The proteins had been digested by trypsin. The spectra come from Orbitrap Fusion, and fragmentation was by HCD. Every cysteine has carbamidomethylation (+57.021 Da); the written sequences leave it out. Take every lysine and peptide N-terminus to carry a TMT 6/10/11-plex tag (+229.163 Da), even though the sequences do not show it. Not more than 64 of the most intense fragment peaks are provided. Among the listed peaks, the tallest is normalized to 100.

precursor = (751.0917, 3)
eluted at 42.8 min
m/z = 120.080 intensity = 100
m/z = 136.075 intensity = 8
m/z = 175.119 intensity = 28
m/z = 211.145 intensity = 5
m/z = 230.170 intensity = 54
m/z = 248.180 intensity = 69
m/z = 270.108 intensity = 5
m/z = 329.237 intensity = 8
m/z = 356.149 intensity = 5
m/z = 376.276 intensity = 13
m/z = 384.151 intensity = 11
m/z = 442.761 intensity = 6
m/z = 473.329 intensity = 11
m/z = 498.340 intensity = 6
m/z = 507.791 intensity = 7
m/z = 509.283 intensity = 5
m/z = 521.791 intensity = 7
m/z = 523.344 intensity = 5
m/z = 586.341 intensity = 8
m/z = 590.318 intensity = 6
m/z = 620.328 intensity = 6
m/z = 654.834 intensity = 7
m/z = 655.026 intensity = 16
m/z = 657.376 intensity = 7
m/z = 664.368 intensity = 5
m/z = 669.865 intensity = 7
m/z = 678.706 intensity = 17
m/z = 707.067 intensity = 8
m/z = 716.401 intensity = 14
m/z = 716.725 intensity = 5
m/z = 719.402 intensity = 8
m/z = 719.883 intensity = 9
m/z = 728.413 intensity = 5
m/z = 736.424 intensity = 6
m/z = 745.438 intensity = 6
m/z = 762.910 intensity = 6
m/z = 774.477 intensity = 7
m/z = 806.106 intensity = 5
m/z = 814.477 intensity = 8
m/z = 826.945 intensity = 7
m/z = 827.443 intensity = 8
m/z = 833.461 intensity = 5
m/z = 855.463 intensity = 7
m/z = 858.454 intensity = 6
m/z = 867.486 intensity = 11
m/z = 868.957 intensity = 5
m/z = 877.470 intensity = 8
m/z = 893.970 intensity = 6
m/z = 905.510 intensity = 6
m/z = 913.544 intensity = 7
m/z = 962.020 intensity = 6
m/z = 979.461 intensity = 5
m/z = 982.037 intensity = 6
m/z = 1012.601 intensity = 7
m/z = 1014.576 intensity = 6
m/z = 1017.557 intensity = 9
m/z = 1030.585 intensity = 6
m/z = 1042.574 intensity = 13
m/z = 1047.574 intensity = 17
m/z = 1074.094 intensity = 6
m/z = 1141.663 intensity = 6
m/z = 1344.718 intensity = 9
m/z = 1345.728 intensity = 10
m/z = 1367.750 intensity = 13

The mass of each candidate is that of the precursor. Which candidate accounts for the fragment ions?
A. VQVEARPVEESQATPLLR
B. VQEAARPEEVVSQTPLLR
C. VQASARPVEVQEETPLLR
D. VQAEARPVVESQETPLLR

Choice B (VQEAARPEEVVSQTPLLR).

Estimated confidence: high
Explained peaks: whole tag (230.170); y1 (175.119); y12 (1367.750); b6-NH3 (867.486); b3 (586.341); y7 (814.477); b13++ 13C (827.443); b11++ (719.402); b1 (329.237); b14++ (877.470); b10++ (669.865); y9 (1012.601); b4 (657.376); b13++ (826.945); y8 (913.544); b6++ (442.761); y4 (498.340); b12++ (762.910); y10 (1141.663); b9++ (620.328); y17++ (962.020); b5 (728.413); b14-NH3++ (868.957); y15++ (833.461)